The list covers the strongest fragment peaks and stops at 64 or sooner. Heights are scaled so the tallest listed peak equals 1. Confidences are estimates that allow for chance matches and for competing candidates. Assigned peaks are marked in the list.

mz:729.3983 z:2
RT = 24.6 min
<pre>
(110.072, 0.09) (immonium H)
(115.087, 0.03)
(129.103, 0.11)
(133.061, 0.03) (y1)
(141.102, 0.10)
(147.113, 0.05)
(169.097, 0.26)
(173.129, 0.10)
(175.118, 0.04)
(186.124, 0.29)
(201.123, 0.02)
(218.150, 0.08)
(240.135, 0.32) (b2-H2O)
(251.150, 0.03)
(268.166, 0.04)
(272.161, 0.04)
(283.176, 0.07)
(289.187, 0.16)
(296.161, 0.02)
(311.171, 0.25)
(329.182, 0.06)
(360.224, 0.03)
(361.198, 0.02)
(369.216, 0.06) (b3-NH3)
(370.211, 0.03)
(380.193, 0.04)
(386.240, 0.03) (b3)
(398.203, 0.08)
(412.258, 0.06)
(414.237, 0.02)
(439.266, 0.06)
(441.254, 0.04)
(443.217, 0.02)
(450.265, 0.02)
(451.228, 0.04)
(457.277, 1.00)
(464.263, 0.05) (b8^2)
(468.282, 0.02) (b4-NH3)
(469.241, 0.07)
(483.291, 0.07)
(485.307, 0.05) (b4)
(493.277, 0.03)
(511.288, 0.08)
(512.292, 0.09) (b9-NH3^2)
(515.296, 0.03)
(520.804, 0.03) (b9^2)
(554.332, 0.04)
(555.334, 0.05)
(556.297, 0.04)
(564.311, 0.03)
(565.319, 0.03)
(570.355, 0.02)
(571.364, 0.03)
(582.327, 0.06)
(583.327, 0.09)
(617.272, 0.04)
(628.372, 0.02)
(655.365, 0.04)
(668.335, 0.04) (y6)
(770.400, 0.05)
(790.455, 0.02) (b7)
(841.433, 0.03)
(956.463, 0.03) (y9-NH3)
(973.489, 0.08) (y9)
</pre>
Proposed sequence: (+57.02)-TVKVPAHHLVDAN [30%]; else TVK(+57.02)VPAHHLVDAN [10%]
Observed mass: 1456.782 Da

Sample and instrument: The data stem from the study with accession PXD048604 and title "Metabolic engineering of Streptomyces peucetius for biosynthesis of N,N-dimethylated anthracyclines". Organism(s): Streptomyces peucetius subsp. caesius. Digest: trypsin. Precursors were fragmented using HCD; instrument: Q Exactive HF.